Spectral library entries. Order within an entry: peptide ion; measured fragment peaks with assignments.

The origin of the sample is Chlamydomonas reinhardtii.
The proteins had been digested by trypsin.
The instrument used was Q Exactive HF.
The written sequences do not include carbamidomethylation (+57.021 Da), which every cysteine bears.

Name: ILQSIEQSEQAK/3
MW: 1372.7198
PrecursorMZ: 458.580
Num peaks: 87
102.055 2 imm(E)
129.102 7 y1-H2O
130.086 2 y1-NH3
136.076 3
143.118 1
147.113 4 y1
158.093 2
159.076 1
169.133 3
173.129 2
175.119 7
198.088 2
199.180 10 a2
201.123 1 y2-NH3
201.136 2
212.103 2
216.098 2
218.150 2 y2
219.136 2
229.119 1
239.155 1
240.098 2
242.150 2
255.172 3
258.108 2
259.077 1
272.169 1
276.101 5
286.150 2
290.159 2
297.156 1
303.177 9
310.177 9
311.171 3
316.134 1
328.198 4 y3-H2O
345.141 2 internal EQS
346.209 3 y3
347.139 4
355.236 3 b3
357.175 3
361.219 2
384.190 1
393.249 2
403.233 3
415.187 3
424.253 6 b4-H2O
432.212 10
439.157 9
441.714 2
442.272 2 b4
450.216 3
452.174 4
462.166 9
475.250 3 y4
487.713 7
490.263 11
526.217 3
531.287 25
533.202 5
536.273 21
553.372 1
562.284 27 y5
591.386 1
605.330 5
609.268 6
611.315 2
615.336 4
616.239 9
618.325 16
628.340 100
651.333 1
653.250 2
657.361 4
665.245 4
673.318 19 y6-NH3
688.379 6
690.340 10 y6
741.406 5
784.349 9
784.441 1
801.370 9 y7-H2O
819.395 10 y7
837.366 9
899.417 8
913.469 4
916.442 7
ID confidence: 0.99

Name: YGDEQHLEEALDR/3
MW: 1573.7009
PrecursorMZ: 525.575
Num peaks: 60
110.072 4 imm(H)
119.049 2
120.081 3
129.102 12
130.087 3
136.076 27 imm(Y)
158.092 1 y1-NH3
166.061 1
169.097 1
201.087 1 internal EA
201.124 2
203.106 1
210.026 2
215.139 3 internal LE-CO
221.091 1 b2
226.119 2
229.120 2 y4-NH3++
229.166 1
235.146 1
240.098 1
243.133 2 internal LE
246.157 2
249.098 3
251.150 2 internal HL
272.168 2
288.203 2
292.165 4
302.151 5
314.191 2
326.183 3
336.121 4 b3
358.213 3
403.233 3 y3
425.166 1
463.228 1
463.274 2
474.267 12 y4
476.271 3
506.272 5
511.323 3
515.240 5
517.294 6
523.342 15
539.219 6
545.233 2
547.273 6 y9-NH3++
570.338 7
603.295 16
606.294 6
618.337 5
652.355 11
706.332 26 y12++
732.351 61 y6
767.392 12
774.374 8
845.434 75 y7
873.390 11
982.493 62 y8
1047.492 100
1051.566 33
ID confidence: 0.99

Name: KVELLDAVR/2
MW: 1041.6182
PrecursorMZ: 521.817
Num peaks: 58
102.055 2 imm(E)
112.087 1 imm(R-NH3)
120.081 8
129.102 19
130.087 3
147.113 6
157.133 3
159.082 7
167.055 2
173.128 4
175.119 11 y1
187.071 5
201.124 7
201.135 1
211.145 3 b2-NH3
213.160 6
215.139 2
218.149 2
219.136 4
226.118 4
228.171 2 b2
229.165 1
232.140 2
242.148 2
258.143 4
261.155 3
271.144 7
272.170 4
286.139 3 internal DAV
294.179 4
299.058 9
301.060 9
325.187 2
343.201 3
345.224 10 y3
346.973 4
393.246 1
417.180 5
447.256 11
455.261 3
471.297 5
482.250 5
514.295 9
574.784 8
576.287 11
619.300 21
661.359 9
686.411 19 y6
701.403 11
718.370 12
721.383 12
790.392 12
798.443 9 y7-NH3
815.450 100 y7
831.449 12
846.449 14
914.523 44 y8
1145.661 14
ID confidence: 0.98